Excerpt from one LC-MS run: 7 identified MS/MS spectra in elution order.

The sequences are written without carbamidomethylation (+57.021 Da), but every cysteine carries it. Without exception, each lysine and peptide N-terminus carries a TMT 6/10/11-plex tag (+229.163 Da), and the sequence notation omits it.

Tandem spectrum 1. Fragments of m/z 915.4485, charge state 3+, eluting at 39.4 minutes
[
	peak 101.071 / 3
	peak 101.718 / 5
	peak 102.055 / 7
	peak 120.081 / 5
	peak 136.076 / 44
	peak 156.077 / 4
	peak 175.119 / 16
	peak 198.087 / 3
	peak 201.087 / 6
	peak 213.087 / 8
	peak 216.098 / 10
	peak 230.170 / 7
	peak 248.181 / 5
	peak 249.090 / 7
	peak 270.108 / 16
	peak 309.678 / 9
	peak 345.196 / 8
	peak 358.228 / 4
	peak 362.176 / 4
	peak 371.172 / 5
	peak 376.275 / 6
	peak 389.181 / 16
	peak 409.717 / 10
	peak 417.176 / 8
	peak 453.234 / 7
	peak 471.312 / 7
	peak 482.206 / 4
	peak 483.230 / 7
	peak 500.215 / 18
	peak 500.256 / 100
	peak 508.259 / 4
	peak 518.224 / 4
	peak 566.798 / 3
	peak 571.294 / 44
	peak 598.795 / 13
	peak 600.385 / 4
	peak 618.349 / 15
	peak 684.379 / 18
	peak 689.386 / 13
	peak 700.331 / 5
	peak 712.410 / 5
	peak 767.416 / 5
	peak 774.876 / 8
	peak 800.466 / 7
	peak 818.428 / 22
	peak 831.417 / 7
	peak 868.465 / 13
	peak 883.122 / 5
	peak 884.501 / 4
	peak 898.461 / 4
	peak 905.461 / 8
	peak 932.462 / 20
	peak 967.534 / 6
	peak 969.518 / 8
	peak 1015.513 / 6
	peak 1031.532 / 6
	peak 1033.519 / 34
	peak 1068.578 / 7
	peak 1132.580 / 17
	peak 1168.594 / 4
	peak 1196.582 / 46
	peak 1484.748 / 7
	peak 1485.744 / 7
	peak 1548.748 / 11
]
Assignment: QLM(ox)AESQYPDGFTVTM(ox)IAPNNR
How sure: secure
Not ruled out: none in contention
Peak assignments: y1 (175.119) | y4 (500.256) | y5 (571.294) | y6 (684.379) | y7 (831.417) | y8 (932.462) | y9 (1031.532) | y10 (1132.580) | y10^2 (566.798) | y14 (1548.748) | y14^2 (774.876) | b1 (358.228) | b2 (471.312) | b3 (618.349) | b4 (689.386) | b5 (818.428) | b6 (905.461) | b7 (1033.519) | b8 (1196.582) | y4-NH3 (483.230) | y7-CH4SO (767.416) | y8-CH4SO (868.465) | y9-CH4SO (967.534) | y10-CH4SO (1068.578) | y14-CH4SO (1484.748) | b7-CH4SO (969.518) | b7-H2O (1015.513) | a8 (1168.594) | int(SQ-H2O) (198.087) | int(AE) (201.087) | int(PD) (213.087) | int(SQ) (216.098) | int(TM(ox)) (249.090) | int(PDG) (270.108) | int(TM(ox)I) (362.176) | int(QYP) (389.181) | int(PDGF) (417.176) | int(PDGFT) (518.224) | imm Q (101.071) | imm E (102.055) | imm F (120.081) | imm Y (136.076) | whole tag (230.170) | y14-CH4SO iso1 (1485.744)

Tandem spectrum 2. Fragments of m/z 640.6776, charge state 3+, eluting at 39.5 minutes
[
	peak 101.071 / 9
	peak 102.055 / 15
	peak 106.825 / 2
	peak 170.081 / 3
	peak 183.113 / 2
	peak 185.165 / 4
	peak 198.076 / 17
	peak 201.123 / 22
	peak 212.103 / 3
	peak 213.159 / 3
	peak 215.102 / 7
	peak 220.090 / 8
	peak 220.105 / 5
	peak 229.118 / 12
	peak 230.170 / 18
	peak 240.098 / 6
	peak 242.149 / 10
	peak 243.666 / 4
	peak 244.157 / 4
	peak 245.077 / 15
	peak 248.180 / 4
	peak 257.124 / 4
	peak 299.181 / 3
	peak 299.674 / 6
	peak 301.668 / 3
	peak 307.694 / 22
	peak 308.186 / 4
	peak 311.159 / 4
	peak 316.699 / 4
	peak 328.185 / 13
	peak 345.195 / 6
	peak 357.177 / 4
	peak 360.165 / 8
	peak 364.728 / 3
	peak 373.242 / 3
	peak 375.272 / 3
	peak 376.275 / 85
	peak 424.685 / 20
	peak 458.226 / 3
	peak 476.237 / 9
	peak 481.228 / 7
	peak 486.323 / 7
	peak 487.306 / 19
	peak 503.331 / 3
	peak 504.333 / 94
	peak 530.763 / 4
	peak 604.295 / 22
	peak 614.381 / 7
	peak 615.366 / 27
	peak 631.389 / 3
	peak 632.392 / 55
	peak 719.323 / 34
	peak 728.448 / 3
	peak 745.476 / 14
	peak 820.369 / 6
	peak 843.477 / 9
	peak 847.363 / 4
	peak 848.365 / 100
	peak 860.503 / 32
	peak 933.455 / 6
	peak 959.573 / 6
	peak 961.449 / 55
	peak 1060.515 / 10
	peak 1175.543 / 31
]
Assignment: DMQDELVDLQQK
How sure: secure
Not ruled out: none in contention
Peak assignments: y1 (376.275) | y2 (504.333) | y3 (632.392) | y3^2 (316.699) | y4 (745.476) | y4^2 (373.242) | y5 (860.503) | y6 (959.573) | b1 (345.195) | b2 (476.237) | b3 (604.295) | b4 (719.323) | b5 (848.365) | b6 (961.449) | b7 (1060.515) | b8 (1175.543) | y2-H2O (486.323) | y2-NH3 (487.306) | y2-NH3^2 (244.157) | y3-H2O (614.381) | y3-NH3 (615.366) | y3-NH3^2 (308.186) | y4-NH3 (728.448) | y4-NH3^2 (364.728) | y5-NH3 (843.477) | b2-H2O (458.226) | a5 (820.369) | a6 (933.455) | int(LV-CO) (185.165) | int(DL-CO) (201.123) | int(LV) (213.159) | int(VD) (215.102) | int(DL) (229.118) | int(LQ) (242.149) | int(DE) (245.077) | int(QQ) (257.124) | int(LVD) (328.185) | int(DLQ) (357.177) | imm Q (101.071) | imm E (102.055) | whole tag (230.170)

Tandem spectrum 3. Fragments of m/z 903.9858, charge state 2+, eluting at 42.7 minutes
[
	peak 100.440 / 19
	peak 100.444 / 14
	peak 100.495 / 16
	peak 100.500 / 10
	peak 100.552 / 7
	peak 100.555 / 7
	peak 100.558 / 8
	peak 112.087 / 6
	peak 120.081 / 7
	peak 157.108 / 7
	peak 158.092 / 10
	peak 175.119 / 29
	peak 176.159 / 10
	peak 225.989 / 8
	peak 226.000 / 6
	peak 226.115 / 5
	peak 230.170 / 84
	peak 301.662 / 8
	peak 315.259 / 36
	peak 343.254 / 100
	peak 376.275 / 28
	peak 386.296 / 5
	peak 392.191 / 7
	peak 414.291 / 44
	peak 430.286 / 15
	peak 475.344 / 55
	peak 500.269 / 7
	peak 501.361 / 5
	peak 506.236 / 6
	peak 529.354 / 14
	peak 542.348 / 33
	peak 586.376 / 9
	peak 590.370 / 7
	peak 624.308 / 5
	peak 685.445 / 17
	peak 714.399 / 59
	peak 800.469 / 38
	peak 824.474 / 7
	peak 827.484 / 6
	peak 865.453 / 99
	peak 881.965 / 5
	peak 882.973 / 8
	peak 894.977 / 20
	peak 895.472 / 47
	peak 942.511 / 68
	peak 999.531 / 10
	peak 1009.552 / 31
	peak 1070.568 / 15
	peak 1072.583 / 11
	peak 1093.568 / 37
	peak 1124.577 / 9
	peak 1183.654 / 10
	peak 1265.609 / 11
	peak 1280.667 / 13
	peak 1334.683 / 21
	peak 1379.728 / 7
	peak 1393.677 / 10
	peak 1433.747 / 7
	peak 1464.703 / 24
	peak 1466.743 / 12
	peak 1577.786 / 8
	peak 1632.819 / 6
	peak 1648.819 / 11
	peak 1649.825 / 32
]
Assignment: LAQGDLDGALTNFSR
How sure: secure
Not ruled out: none in contention
Peak assignments: y1 (175.119) | y5 (624.308) | y8 (865.453) | y10 (1093.568) | y12 (1265.609) | y13 (1393.677) | y14 (1464.703) | b1 (343.254) | b2 (414.291) | b3 (542.348) | b5 (714.399) | b6 (827.484) | b7 (942.511) | b8 (999.531) | b9 (1070.568) | b10 (1183.654) | y1-H2O (157.108) | y1-NH3 (158.092) | y3-NH3 (392.191) | y4-NH3 (506.236) | a1 (315.259) | a2 (386.296) | precursor-H2O^2 (894.977) | precursor-NH3^2 (895.472) | imm R-NH3 (112.087) | imm F (120.081) | whole tag (230.170)

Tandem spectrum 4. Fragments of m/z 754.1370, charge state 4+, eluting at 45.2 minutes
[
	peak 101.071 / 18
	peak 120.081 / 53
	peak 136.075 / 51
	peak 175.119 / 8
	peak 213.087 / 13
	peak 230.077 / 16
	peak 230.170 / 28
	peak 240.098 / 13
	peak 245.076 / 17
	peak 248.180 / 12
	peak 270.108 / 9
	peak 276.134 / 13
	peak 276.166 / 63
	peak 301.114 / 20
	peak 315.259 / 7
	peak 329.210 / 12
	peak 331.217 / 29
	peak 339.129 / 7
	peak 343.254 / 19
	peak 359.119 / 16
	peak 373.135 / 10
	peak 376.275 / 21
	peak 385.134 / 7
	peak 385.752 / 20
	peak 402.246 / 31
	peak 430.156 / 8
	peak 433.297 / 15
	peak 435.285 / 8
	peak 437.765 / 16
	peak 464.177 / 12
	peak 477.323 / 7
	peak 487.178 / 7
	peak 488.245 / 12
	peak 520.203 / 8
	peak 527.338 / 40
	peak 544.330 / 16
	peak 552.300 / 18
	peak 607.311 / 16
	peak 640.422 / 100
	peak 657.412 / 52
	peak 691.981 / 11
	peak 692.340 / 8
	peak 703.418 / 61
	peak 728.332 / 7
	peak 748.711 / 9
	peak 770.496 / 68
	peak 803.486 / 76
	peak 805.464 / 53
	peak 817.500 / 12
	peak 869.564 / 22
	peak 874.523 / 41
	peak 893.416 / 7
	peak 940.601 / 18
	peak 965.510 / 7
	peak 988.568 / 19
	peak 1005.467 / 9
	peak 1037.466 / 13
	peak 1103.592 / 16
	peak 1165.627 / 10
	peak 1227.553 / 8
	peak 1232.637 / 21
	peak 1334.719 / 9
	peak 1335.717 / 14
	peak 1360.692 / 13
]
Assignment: LNSIIVAPDGSYVDIGGGVHM(ox)NAPDTR
How sure: probable
Not ruled out: none in contention
Peak assignments: y1 (175.119) | y2 (276.166) | y4 (488.245) | y12 (1227.553) | y14^2 (728.332) | y20^2 (1037.466) | y20^3 (691.981) | b1 (343.254) | b3 (544.330) | b4 (657.412) | b5 (770.496) | b6 (869.564) | b7 (940.601) | y8-CH4SO (893.416) | y20-CH4SO^2 (1005.467) | a1 (315.259) | int(PDG) (270.108) | int(PDGSY) (520.203) | imm Y (136.075) | whole tag (230.170)

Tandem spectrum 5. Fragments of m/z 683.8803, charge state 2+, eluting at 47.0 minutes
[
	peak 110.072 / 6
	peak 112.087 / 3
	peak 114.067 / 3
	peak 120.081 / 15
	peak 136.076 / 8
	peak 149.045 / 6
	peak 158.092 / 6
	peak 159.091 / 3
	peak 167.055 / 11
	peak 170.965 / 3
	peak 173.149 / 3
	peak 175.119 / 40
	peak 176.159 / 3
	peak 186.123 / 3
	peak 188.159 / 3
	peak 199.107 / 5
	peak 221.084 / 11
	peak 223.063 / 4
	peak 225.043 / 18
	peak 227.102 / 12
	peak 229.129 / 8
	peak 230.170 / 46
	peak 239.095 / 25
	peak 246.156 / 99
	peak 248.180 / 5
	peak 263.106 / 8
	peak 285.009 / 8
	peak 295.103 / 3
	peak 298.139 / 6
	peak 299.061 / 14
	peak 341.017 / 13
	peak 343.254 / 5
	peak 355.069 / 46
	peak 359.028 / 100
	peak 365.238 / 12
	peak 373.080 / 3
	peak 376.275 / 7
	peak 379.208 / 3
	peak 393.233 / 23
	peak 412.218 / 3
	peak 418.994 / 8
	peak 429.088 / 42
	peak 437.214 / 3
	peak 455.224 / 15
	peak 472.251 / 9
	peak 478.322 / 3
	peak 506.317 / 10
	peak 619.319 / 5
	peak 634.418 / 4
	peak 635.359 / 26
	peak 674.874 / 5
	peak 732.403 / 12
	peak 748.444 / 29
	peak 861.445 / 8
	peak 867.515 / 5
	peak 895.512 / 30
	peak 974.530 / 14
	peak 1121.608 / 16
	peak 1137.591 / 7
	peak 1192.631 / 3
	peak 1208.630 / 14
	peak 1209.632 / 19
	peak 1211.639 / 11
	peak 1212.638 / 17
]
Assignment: YLELFPEAR
How sure: secure
Not ruled out: none in contention
Peak assignments: y1 (175.119) | y2 (246.156) | y4 (472.251) | y5 (619.319) | y6 (732.403) | y7 (861.445) | y8 (974.530) | b1 (393.233) | b2 (506.317) | b3 (635.359) | b4 (748.444) | b5 (895.512) | b7 (1121.608) | y1-NH3 (158.092) | y2-NH3 (229.129) | y4-NH3 (455.224) | a1 (365.238) | a2 (478.322) | a5 (867.515) | precursor-H2O^2 (674.874) | int(PE-CO) (199.107) | int(PE) (227.102) | int(PEA) (298.139) | imm R-NH3 (112.087) | imm F (120.081) | imm Y (136.076) | whole tag (230.170)

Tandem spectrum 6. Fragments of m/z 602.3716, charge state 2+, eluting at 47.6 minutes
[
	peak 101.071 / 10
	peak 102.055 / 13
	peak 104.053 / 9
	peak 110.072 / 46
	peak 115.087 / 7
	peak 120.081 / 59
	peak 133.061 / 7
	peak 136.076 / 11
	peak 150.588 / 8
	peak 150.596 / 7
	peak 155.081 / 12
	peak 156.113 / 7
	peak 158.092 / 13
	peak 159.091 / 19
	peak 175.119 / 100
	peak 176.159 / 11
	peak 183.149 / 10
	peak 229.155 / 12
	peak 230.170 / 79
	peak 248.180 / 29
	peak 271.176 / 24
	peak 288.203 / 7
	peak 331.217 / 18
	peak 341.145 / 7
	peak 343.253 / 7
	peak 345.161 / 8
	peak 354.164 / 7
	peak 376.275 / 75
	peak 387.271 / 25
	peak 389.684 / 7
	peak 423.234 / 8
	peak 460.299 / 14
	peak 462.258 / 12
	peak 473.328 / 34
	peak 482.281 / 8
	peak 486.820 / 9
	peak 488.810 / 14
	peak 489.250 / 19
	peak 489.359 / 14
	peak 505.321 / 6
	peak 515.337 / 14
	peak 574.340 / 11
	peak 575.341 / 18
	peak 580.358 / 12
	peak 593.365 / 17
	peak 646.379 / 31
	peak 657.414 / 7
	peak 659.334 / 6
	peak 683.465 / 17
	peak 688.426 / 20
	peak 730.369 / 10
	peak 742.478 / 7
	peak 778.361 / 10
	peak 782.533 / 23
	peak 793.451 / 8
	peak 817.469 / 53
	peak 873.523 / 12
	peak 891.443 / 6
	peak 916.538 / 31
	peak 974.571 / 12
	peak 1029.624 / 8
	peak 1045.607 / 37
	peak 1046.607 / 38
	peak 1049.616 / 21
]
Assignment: TMLLEVIR
How sure: secure
Not ruled out: none in contention
Peak assignments: y1 (175.119) | y2 (288.203) | y3 (387.271) | y6 (742.478) | y7 (873.523) | b1 (331.217) | b2 (462.258) | b3 (575.341) | b4 (688.426) | b5 (817.469) | b6 (916.538) | b7 (1029.624) | y1-NH3 (158.092) | y2-NH3 (271.176) | precursor-H2O^2 (593.365) | imm E (102.055) | imm M (104.053) | whole tag (230.170)

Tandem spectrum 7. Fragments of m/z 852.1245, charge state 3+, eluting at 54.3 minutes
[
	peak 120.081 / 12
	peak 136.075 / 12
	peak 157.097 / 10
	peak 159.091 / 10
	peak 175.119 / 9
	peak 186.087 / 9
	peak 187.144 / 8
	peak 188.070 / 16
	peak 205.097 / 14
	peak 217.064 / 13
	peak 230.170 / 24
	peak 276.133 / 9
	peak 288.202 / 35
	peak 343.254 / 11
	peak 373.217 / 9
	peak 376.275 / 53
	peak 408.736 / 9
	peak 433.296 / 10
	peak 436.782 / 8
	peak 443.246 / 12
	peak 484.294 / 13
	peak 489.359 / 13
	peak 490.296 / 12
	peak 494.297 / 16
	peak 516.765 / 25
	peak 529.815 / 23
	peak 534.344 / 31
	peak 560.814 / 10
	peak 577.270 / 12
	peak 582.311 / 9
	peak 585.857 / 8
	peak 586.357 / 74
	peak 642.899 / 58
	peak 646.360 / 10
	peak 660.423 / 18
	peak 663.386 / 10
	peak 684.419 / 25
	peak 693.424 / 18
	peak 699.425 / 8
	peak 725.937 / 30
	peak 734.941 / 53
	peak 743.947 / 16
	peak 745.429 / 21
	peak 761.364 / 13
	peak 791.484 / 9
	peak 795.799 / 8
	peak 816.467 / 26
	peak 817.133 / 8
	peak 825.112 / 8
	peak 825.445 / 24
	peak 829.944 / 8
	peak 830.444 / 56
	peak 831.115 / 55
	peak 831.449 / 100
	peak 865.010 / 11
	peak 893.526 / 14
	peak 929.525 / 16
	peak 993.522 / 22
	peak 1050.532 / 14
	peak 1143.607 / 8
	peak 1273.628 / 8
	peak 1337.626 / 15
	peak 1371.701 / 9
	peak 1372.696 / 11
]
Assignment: STDLVASM(ox)IVDALGEM(ox)GNIK
How sure: probable
Not ruled out: none in contention
Peak assignments: y1 (376.275) | y2 (489.359) | y4 (660.423) | y7 (993.522) | b4 (646.360) | b5 (745.429) | b6 (816.467) | b8 (1050.532) | y7-CH4SO (929.525) | whole tag (230.170)

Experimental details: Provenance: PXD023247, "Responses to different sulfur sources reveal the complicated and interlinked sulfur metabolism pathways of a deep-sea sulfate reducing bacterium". Source organism: Oceanidesulfovibrio marinus. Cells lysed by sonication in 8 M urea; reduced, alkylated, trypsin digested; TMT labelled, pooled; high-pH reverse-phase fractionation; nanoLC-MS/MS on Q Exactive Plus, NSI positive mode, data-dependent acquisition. Recorded for this sample: run type: fraction series; strain: CS1; material: cells. Protease for the digest: trypsin. Note that the data were acquired on Q Exactive Plus with HCD fragmentation.